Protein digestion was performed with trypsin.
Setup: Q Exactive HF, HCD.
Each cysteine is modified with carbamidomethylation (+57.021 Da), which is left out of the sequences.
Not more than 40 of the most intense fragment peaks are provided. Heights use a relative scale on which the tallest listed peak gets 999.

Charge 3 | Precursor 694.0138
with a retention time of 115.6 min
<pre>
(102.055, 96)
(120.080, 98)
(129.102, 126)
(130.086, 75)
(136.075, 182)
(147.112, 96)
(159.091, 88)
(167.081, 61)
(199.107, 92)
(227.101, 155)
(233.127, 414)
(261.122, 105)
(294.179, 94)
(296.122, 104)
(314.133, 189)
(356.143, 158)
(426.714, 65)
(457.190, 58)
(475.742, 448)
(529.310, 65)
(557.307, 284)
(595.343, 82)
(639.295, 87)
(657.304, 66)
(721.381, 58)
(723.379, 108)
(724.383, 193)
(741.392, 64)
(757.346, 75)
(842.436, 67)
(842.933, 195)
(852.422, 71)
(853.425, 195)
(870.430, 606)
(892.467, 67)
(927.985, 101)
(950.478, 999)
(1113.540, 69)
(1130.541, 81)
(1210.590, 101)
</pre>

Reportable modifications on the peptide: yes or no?
None.

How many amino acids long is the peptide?
A total of 17 residues.

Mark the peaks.
| m/z | ion |
|---|---|
| 102.055 | immonium E |
| 120.080 | immonium F |
| 129.102 | y1-H2O |
| 130.086 | y1-NH3 |
| 136.075 | immonium Y |
| 147.112 | y1 |
| 159.091 | immonium W |
| 199.107 | internal EP-CO |
| 227.101 | internal EP |
| 233.127 | internal PY-CO |
| 261.122 | internal PY |
| 294.179 | y2 |
| 296.122 | internal PSE-H2O |
| 314.133 | internal PSE |
| 356.143 | internal PEE |
| 426.714 | b7-H2O 2+ |
| 457.190 | internal PEET |
| 475.742 | y8 2+ |
| 529.310 | a4 |
| 557.307 | b4 |
| 595.343 | y5 |
| 657.304 | internal PEETSL |
| 723.379 | b6-H2O |
| 724.383 | y6 |
| 741.392 | b6 |
| 842.436 | a7 |
| 852.422 | b7-H2O |
| 853.425 | y7 |
| 870.430 | b7 |
| 950.478 | y8 |
| 1113.540 | y9 |
| 1130.541 | b9 |
| 1210.590 | y10 |

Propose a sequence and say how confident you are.
KWEIPSEPYPEETSLFK
Confidence in the match: 99%

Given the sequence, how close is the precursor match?
The m/z calculates to 694.0140, so the error is -0.2 ppm.

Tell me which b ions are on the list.
b4, b6, b7 and b9.

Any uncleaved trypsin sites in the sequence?
The peptide has 1, after K1.